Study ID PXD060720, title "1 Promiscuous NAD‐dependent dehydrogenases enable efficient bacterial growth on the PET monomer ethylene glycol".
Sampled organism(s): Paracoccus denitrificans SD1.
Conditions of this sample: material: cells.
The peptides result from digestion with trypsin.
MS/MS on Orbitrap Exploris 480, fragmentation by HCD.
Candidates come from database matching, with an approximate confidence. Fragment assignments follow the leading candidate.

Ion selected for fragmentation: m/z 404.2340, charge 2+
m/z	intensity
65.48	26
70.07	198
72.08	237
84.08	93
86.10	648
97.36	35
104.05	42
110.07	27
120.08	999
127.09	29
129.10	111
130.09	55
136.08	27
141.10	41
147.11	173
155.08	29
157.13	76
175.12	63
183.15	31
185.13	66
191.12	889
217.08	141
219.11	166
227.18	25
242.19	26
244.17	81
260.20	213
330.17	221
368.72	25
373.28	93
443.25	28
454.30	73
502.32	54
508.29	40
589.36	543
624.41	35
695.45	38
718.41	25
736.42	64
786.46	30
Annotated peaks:
immonium K-NH3: 84.08
immonium L/I: 86.10
immonium F: 120.08
y1-H2O: 129.10
y1-NH3: 130.09
y1: 147.11
a2: 191.12
int SE: 217.08
b2: 219.11
int IL: 227.18
y2-H2O: 242.19
y2: 260.20
int SEI: 330.17
y6(2+): 368.72
y3: 373.28
int SEIL: 443.25
y4: 502.32
y5: 589.36
y6-H2O: 718.41
y6: 736.42
Top hit: AFSEILK, probability 0.98
PTMs: none; Matched intensity: 79%; Bonds covered: 6 of 6; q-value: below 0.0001; From protein: Pyruvate kinase (Pden_2276, A1B4C4); Residues: 226-232; Measured neutral mass: 806.453 Da